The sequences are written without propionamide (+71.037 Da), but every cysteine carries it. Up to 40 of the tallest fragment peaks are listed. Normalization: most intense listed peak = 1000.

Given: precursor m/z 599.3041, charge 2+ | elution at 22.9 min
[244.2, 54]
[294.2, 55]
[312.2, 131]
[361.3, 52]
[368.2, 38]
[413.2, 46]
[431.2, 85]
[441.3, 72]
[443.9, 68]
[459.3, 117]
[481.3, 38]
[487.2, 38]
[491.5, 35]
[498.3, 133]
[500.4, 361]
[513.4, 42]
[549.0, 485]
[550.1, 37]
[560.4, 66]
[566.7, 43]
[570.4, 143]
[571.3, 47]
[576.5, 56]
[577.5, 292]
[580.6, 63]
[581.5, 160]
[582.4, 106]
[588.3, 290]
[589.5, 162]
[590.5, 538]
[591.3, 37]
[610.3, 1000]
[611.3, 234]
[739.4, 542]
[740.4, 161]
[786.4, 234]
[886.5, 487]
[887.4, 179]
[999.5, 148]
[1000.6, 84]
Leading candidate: TPLFEPSHNR (high, 99%)
Elemental formula: C53H80N16O16; Calculated monoisotopic mass: 1196.5938 Da; Matched intensity: 77%
Labelled peaks: y4 (513.4); y5 (610.3); y6 (739.4); y7 (886.5); y7^2+ (443.9); y8 (999.5); y8^2+ (500.4); y9^2+ (549.0); b3 (312.2); b4 (459.3); b5 (588.3); y6-H2O^2+ (361.3); b3-H2O (294.2); b4-H2O (441.3); b5-H2O (570.4); a4 (431.2); a5 (560.4); parent-H2O^2+ (590.5); y5 M+1 (611.3); y6 M+1 (740.4); y7 M+1 (887.4); y8 M+1 (1000.6)

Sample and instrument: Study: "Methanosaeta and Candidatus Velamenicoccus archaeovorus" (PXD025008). The sample: run type: fraction series; organism: Methanosaeta and Candidatus Velamenicoccus archaeovorus (enrichment culture); material: cells; medium: methanogenic medium with limonene as carbon source; extract: 10 000 S pellet (10kS cells); fraction: gel slice 04. Proteins were subjected to digestion with trypsin. The spectra come from LTQ Orbitrap Velos, and fragmentation was by CID. Expect fragment mass errors of up to 0.5 m/z.